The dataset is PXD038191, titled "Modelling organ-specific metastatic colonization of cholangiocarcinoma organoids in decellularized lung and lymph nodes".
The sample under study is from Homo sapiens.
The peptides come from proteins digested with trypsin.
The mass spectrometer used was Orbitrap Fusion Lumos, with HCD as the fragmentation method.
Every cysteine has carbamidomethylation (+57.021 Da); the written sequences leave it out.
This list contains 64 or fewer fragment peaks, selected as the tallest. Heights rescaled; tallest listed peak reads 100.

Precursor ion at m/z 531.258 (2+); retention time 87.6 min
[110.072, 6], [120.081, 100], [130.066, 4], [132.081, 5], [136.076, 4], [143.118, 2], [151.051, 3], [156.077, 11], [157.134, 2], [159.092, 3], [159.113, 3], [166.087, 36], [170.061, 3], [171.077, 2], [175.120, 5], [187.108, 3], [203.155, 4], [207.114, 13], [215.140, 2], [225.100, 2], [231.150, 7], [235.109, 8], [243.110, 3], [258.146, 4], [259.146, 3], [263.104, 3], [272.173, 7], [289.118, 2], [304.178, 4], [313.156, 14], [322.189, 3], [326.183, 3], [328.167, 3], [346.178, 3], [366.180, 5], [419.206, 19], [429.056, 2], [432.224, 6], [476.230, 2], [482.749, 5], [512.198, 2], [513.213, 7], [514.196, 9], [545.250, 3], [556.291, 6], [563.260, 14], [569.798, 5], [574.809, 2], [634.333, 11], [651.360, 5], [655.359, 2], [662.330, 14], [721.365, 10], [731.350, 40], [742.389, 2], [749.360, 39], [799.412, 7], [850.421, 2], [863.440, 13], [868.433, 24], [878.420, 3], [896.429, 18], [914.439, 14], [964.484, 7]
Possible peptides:
  FN[Deamidated]GSVSFFR, 95%
Elemental formula: C50H68N12O14
Cleavages seen: 7 of 8
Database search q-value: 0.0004
Peak annotations: y1 = 175.120; y2 = 322.189; y4 = 556.291; y5 = 655.359; y6 = 742.389; y7 = 799.412; y8 = 914.439; b2 = 263.104; y2-18 = 304.178; y8-18 = 896.429; a2 = 235.109; imm. F = 120.081